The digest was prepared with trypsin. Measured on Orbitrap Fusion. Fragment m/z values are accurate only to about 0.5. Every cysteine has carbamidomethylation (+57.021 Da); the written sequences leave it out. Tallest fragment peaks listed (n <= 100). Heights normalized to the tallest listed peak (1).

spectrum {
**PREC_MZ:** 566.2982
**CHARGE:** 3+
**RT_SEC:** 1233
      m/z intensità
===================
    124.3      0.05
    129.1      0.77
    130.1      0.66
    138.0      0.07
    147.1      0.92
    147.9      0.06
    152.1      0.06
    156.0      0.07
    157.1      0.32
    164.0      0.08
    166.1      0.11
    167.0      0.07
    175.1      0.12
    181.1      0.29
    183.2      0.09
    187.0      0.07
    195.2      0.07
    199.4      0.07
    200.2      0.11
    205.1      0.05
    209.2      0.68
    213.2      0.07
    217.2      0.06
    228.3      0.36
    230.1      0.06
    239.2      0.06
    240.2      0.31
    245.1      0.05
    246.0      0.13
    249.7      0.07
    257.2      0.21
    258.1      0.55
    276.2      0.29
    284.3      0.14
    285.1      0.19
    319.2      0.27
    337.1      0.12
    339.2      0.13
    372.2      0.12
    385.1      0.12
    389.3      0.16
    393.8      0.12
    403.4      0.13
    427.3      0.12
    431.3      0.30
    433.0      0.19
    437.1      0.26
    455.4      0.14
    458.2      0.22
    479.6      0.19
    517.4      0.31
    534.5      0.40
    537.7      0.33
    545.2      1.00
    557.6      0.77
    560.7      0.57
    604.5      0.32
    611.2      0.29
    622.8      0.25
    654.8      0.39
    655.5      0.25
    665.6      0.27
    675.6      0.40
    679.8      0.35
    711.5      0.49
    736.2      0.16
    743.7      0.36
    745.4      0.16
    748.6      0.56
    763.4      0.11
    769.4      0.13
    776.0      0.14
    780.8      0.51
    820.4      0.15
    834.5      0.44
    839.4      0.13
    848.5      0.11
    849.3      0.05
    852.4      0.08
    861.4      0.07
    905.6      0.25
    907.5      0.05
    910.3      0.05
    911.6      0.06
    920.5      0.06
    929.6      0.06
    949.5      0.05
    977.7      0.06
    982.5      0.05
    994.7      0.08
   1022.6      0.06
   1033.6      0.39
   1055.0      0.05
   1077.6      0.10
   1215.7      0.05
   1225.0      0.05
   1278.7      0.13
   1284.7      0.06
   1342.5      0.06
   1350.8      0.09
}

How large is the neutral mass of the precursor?
M = (m/z − 1.00728) × 3 = 1695.873 Da.

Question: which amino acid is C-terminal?
Lysine [K].

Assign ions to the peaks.
mz,ion
147.1,y1
276.2,y2
389.3,y3
195.2,y3 2+
246.0,y4 2+
745.4,y12 2+
780.8,y13 2+
209.2,b2
337.1,b3
433.0,b7 2+
604.5,b10 2+
403.4,b10 3+
654.8,b11 2+
711.5,b12 2+
776.0,b13 2+
129.1,y1-H2O
372.2,y3-NH3
1215.7,y10-NH3
319.2,b3-H2O
181.1,a2
437.1,b11 3+ or a4
736.2,y6 or y12-H2O 2+
560.7,parent-H2O 3+

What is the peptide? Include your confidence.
{"HAQKNERPM(+15.99)VTLEK": 0.99}

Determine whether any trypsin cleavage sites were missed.
1 altogether: after K4.

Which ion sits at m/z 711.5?
The identity of the m/z 711.5 peak is b12 2+: the first 12 residues (HAQKNERPMVTL), charge 2+.

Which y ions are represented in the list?
y1, y2, y3, y4, y12 and y13.

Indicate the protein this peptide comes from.
Methionine synthase (metH, A0QZX6), residues 910 to 923.